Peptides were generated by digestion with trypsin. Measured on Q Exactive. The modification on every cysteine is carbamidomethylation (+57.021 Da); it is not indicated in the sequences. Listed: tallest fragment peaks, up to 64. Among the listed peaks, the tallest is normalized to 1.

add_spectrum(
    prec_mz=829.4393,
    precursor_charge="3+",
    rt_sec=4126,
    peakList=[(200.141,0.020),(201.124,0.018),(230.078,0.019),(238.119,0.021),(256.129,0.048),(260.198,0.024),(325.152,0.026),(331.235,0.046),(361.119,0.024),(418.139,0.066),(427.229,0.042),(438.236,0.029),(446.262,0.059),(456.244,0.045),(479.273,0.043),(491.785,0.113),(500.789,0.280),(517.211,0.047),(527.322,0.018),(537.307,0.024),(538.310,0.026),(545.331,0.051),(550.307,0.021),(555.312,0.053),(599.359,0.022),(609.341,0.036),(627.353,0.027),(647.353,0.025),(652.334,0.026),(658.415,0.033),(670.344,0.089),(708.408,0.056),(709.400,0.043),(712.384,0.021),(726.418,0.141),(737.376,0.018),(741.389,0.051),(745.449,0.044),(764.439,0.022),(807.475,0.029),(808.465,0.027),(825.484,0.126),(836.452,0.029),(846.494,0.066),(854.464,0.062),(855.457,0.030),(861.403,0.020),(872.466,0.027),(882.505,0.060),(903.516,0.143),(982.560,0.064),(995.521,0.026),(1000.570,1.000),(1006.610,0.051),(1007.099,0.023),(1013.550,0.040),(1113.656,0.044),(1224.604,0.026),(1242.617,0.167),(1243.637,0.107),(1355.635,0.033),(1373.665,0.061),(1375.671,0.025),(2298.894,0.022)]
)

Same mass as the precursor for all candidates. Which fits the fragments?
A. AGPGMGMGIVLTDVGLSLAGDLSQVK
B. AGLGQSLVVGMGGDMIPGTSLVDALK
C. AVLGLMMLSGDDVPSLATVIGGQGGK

Choose B, AGLGQSLVVGMGGDMIPGTSLVDALK. Matched b and y ions: 0 for A, 19 for B and 2 for C.

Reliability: confident
Fragment annotation: 1000.570 -> y10, 500.789 -> y10++, 1242.617 -> b14, 903.516 -> y9, 726.418 -> b8, 825.484 -> b9, 491.785 -> y10-H2O++, 846.494 -> y8, 982.560 -> y10-H2O, 1373.665 -> b15, 882.505 -> b10, 446.262 -> y4, 708.408 -> b8-H2O, 555.312 -> int. PGTSLV, 545.331 -> y5, 256.129 -> int. PGT, 331.235 -> y3, 456.244 -> int. PGTSL, 745.449 -> y7, 1113.656 -> y11, 427.229 -> b5, 1013.550 -> b11, 609.341 -> b7-H2O, 658.415 -> y6, 807.475 -> b9-H2O, 808.465 -> b9-NH3, 627.353 -> b7, 1224.604 -> b14-H2O, 260.198 -> y2, 361.119 -> int. MGGD, 238.119 -> int. PGT-H2O, 230.078 -> int. GGD, 527.322 -> y5-H2O, 201.124 -> int. SL